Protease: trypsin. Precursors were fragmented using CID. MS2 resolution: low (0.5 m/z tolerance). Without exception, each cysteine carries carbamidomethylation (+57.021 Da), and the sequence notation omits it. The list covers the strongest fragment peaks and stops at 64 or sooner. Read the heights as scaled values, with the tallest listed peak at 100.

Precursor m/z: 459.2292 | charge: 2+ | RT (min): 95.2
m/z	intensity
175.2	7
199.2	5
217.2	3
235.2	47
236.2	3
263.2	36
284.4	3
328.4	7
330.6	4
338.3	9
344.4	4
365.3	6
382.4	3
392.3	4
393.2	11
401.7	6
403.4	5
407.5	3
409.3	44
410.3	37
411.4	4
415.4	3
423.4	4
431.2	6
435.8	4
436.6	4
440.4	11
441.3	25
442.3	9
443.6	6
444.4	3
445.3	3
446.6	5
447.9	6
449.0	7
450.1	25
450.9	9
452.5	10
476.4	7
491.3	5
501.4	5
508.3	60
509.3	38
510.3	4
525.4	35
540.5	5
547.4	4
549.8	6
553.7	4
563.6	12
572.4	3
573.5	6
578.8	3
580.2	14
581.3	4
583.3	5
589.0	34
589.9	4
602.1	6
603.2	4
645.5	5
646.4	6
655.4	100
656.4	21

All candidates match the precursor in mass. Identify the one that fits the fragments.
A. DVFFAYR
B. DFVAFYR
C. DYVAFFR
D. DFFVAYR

Best fit: D

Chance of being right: 99%
Peaks accounted for: 175.2: y1, 235.2: a2, 263.2: b2, 338.3: y2, 409.3: y3, 450.1: parent-18(2+), 508.3: y4, 655.4: y5, 656.4: y5+i